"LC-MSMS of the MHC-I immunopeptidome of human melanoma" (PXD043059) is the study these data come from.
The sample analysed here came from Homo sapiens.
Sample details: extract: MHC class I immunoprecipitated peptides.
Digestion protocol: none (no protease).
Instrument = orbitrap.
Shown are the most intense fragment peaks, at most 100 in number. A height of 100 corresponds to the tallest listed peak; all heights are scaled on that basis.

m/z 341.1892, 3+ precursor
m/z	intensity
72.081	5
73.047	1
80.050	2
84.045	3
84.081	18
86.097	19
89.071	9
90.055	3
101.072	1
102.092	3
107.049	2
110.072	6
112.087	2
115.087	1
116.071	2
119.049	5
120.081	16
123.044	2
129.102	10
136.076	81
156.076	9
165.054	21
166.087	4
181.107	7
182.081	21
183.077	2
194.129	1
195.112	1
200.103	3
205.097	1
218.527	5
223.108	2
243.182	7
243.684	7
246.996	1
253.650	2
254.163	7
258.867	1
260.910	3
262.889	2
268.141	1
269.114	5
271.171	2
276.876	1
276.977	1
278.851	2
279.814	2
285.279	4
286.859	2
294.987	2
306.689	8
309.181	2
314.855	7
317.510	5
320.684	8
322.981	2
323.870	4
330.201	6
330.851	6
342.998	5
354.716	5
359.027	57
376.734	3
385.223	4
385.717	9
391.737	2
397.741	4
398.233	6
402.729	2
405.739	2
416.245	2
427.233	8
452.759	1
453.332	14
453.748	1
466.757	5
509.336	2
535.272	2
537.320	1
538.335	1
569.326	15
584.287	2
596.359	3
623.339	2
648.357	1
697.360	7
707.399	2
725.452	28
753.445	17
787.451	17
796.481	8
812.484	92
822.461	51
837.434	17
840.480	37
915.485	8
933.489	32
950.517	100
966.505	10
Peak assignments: immonium Q-NH3 84.05 | immonium L/I 86.10 | immonium Q 101.07 | immonium R-NH3 112.09 | immonium Y 136.08 | y(1) 182.08 | b(2)-NH3 183.08 | b(2) 200.10 | y(2) 269.11 | y(8)³⁺ 317.51 | b(6)²⁺ 320.68 | y(7)-H2O²⁺ 402.73 | y(8)-H2O²⁺ 466.76 | b(5) 569.33 | b(6)-NH3 623.34 | a(7) 725.45 | b(7) 753.45 | a(8) 812.48 | y(7) 822.46 | b(8) 840.48 | y(8)-NH3 933.49 | y(8) 950.52
First choice: AQGRRALSY - near certain
Mods: none
Formula: C43H72N16O13
Calculated mass: 1020.5465 Da
Precursor error: -0.7 ppm
Explained intensity: 56%
Backbone bonds with an ion: 6 of 8